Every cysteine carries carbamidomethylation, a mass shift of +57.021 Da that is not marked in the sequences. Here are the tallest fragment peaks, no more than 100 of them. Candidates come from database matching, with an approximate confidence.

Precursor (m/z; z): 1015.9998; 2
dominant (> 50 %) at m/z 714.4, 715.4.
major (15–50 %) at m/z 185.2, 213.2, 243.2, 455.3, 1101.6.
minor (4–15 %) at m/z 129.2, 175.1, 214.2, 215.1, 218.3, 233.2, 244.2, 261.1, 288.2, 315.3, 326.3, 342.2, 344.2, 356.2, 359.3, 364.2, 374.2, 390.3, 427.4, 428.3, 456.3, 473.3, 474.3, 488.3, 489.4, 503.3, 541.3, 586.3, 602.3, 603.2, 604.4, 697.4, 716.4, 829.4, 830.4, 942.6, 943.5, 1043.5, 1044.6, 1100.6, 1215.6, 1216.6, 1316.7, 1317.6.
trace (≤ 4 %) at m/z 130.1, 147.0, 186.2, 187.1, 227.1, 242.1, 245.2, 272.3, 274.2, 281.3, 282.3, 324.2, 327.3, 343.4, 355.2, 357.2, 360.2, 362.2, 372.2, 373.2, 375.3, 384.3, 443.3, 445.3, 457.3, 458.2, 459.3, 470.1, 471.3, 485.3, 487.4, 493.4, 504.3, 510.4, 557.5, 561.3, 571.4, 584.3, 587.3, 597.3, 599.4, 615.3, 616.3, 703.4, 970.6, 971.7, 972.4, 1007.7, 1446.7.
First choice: LVIEMETN(deam)GTIDPEEAIR [good, 90%]
Formula: C86H143N21O33S
Precursor mass error: -1.3 ppm
Backbone bonds with an ion: 15 of 17
Precursor neutral mass: 2029.985 Da
Identified fragments:
y1: 175.1
a2: 185.2
b2: 213.2
y2: 288.2
b3: 326.3
y3-NH3: 342.2
y3: 359.3
y3 isotope: 360.2
a4: 427.4
b4: 455.3
y4-NH3: 471.3
y4: 488.3
b5: 586.3
b5 isotope: 587.3
y6: 714.4
y7: 829.4
y8: 942.6
y9: 1043.5
y10: 1100.6
y11: 1215.6
y12: 1316.7

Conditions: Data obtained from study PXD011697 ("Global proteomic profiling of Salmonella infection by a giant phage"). Species: Salmonella phage SPN3US. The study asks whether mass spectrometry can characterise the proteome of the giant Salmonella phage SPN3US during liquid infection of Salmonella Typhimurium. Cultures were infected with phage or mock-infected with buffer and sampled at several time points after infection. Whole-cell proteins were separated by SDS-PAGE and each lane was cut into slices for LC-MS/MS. Conditions of this sample: material: cells; medium: M9CA medium with glucose. The digesting enzyme was trypsin. Mass spectrometer: Orbitrap Fusion Lumos. The fragment scans are low resolution (about ±0.5 m/z).